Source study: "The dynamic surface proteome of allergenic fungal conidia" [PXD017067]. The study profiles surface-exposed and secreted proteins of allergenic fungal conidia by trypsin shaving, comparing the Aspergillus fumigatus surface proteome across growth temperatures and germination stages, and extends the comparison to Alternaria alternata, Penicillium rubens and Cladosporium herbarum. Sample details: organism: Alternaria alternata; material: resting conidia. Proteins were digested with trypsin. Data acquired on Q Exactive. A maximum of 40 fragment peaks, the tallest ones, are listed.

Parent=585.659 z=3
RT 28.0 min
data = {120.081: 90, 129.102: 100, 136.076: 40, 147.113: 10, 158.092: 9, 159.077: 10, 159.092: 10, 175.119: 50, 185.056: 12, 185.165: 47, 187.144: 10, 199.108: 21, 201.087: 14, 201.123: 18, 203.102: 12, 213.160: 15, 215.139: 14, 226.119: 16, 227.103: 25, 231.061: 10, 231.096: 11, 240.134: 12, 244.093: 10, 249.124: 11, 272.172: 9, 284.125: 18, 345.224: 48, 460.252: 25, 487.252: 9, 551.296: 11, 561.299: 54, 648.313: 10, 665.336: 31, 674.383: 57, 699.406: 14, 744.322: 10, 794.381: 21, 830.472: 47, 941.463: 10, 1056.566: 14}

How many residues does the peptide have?
Number of residues: 16.

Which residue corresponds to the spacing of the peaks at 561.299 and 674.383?
The step is 113.084; leucine or isoleucine (L/I) has residue mass 113.084 and matches it.

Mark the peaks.
175.12 is y1 +R; 345.22 is y3 +VA; 460.25 is y4 +D; 561.30 is y5 +T; 674.38 is y6 +L; 830.47 is y8 +GV; 1056.57 is y10 +PE; 213.16 is b2 +VI; 699.41 is b6; 158.09 is y1-NH3; 185.17 is a2; 284.13 is PEG internal; 487.25 is KTEQ internal

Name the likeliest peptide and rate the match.
1. VIKTEQPEGVLTDVAR (99%)